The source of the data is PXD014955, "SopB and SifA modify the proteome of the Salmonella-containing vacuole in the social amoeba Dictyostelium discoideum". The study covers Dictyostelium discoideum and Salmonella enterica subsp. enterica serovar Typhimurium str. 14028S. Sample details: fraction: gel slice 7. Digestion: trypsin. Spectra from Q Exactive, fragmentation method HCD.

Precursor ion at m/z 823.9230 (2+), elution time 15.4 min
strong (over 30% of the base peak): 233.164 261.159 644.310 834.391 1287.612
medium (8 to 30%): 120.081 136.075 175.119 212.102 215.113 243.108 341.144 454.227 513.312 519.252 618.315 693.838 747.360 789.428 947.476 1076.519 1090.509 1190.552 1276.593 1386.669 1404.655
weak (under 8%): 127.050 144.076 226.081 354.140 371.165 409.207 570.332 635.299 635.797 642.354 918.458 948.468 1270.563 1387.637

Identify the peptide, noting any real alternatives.
IFVPNELSEVQTDR, probability 0.99

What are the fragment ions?
| m/z | ion |
|---|---|
| 120.081 | immonium F |
| 175.119 | y1 |
| 212.102 | internal-PN |
| 233.164 | a2 |
| 261.159 | b2 |
| 341.144 | internal-PNE |
| 454.227 | internal-PNEL |
| 519.252 | y4 |
| 618.315 | y5 |
| 635.299 | y11-H2O^2+ |
| 635.797 | y11-NH3^2+ |
| 644.310 | y11^2+ |
| 693.838 | y12^2+ |
| 747.360 | y6 |
| 834.391 | y7 |
| 947.476 | y8 |
| 1076.519 | y9 |
| 1190.552 | y10 |
| 1287.612 | y11 |
| 1386.669 | y12 |

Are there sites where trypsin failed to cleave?
No.

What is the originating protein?
Uncharacterized protein (DDB_G0271036, Q55CC7, Dictyostelium discoideum), residues 117 to 130.

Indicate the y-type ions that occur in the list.
y1, y4, y5, y6, y7, y8, y9, y10, y11 and y12.

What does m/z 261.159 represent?
m/z 261.159 represents b2, namely the first 2 residues (IF), charge 1+.